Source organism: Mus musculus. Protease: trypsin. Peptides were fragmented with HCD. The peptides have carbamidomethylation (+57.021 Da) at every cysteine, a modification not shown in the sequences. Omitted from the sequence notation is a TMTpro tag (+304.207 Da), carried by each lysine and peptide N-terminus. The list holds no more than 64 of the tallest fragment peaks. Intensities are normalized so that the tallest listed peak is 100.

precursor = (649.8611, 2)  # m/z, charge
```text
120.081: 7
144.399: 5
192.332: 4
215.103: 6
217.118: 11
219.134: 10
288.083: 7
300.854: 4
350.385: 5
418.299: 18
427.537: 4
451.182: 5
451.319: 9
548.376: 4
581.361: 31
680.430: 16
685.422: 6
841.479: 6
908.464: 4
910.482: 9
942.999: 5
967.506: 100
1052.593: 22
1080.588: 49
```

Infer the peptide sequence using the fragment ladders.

For the precursor at m/z 649.8611 in charge state 2+, the neutral mass is 1297.708 Da.

b ions in order from the N-terminus, measured from a proton (1.007):
b1 418.299: +417.292 = L/I with the terminal +304.21
b2 581.361: +163.062 = Y
b3 680.430: +99.069 = V
b5 910.482: +230.052 = a mass that would fit D + D
b6 967.506: +57.024 = G
b7 1080.588: +113.082 = L/I
The last b ion falls 200.12 short of MH+ minus water, which corresponds to a gap that fits L/I + S, or T + V (order open)

These steps get as far as LYV[230.052 Da]GL[200.12 Da], leaving the gaps open. Each L may be isoleucine.

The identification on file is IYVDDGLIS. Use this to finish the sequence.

230.052 = DD (calculated 230.054)
200.12 = IS (calculated 200.116)
The peptide's calculated mass is 1297.709 Da.

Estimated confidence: secure, 99%
Peak identities: 215.103 (internal-VD); 219.134 (y(2)+); 288.083 (internal-DDG); 418.299 (b(1)+); 581.361 (b(2)+); 680.430 (b(3)+); 910.482 (b(5)+); 967.506 (b(6)+); 1052.593 (a(7)+); 1080.588 (b(7)+)